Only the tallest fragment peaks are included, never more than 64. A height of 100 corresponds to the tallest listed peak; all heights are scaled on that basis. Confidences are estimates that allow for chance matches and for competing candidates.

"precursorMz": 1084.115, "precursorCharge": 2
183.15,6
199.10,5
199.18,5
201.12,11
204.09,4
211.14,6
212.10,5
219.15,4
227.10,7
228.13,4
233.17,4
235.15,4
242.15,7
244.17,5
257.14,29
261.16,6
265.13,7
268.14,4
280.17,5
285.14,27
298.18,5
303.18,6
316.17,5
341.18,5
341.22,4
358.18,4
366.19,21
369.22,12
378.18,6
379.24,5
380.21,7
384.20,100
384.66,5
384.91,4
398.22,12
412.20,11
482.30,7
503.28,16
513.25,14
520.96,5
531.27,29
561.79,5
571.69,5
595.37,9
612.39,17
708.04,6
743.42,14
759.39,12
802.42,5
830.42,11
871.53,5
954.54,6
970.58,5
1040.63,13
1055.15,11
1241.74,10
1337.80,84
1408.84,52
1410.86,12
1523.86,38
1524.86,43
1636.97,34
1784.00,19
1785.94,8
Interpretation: FVHFIDAPSLALIMPIVQR
Confidence: very high
Modified residues: none | Monoisotopic mass: 2166.2024 Da | Explained intensity: 76% | Bond coverage: 9 of 18 | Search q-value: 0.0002 | Protein match: Stalled ribosome sensor GCN1 (GCN1, Q92616) | Taxon: Homo sapiens | Order not fixed by the main ion series: F1-H3, P8-L10, A11-I13, P15-V17, Q18-R19
Fragment annotation: 183.15 (int(PI-CO)), 201.12 (int(SL)), 211.14 (int(PI)), 219.15 (a2), 228.13 (int(VQ)), 233.17 (int(FI-CO)), 257.14 (int(HF-CO)), 261.16 (int(FI)), 280.17 (int(PSL-H2O)), 285.14 (int(HF)), 298.18 (int(PSL)), 303.18 (y2), 341.22 (int(IVQ)), 366.19 (b3-H2O), 369.22 (int(APSL)), 384.20 (b3), 398.22 (int(HFI)), 503.28 (a4), 513.25 (int(HFID)), 531.27 (b4), 612.39 (y5), 743.42 (y6), 759.39 (b6), 830.42 (b7), 1040.63 (y9), 1337.80 (y12), 1408.84 (y13), 1523.86 (y14), 1524.86 (y14 isotope), 1636.97 (y15), 1784.00 (y16)

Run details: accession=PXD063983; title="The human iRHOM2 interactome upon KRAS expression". The sample comes from Homo sapiens. The sample: material: cells (anti-HA immunoprecipitate); genotype: HA-iRhom2 wild type; treatment: KRAS G12V expression; medium: DMEM high glucose with 10% FBS; extract: anti-HA pull-down, on-bead tryptic digest. Enzyme: trypsin. Instrument: Q Exactive (fragmentation by HCD).